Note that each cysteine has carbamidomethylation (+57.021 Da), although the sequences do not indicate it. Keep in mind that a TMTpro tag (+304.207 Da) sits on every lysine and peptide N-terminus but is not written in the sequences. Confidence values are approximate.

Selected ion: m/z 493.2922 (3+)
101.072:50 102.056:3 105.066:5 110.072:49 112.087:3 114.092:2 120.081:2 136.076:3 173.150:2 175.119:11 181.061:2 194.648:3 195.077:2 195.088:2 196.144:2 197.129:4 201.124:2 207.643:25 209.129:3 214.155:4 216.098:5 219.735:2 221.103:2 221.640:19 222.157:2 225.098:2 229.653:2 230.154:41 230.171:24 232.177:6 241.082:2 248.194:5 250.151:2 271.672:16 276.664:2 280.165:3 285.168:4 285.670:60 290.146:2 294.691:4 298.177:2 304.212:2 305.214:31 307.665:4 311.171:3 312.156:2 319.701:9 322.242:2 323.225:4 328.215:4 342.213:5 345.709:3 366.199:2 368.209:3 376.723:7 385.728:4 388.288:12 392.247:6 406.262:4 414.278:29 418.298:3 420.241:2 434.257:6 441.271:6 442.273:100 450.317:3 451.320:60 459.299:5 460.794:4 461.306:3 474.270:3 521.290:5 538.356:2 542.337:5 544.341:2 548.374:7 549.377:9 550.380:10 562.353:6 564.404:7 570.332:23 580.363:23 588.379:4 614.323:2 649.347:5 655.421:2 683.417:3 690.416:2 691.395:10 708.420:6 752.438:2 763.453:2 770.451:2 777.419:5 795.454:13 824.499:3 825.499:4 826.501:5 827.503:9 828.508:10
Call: HQLSQEK (moderate) or HQISQEK (very weak)
Precursor neutral mass: 1476.855 Da
Marked peaks (first sequence): Q immonium (101.072) | E immonium (102.056) | H immonium (110.072) | int. LS (201.124) | int. SQ (216.098) | b1 2+ (221.640) | b2-H2O 2+ (276.664) | b2 2+ (285.670) | whole tag (305.214) | b3 2+ (342.213) | y3-H2O 2+ (345.709) | b4-H2O 2+ (376.723) | b4 2+ (385.728) | a1 (414.278) | b1 (442.273) | y1 (451.320) | a2 (542.337) | y2-H2O (562.353) | b2 (570.332) | y2 (580.363) | a3 (655.421) | b3 (683.417) | y3-H2O (690.416) | y3-NH3 (691.395) | y3 (708.420) | b4-H2O (752.438) | b4 (770.451) | y4 (795.454)

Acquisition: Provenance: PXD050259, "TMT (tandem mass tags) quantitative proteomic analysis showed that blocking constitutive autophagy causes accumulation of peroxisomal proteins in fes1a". Taxonomy: Arabidopsis thaliana. The sample: material: seedlings; medium: MS solid medium. Cleaved with trypsin. Spectra from Q Exactive HF, fragmentation method HCD.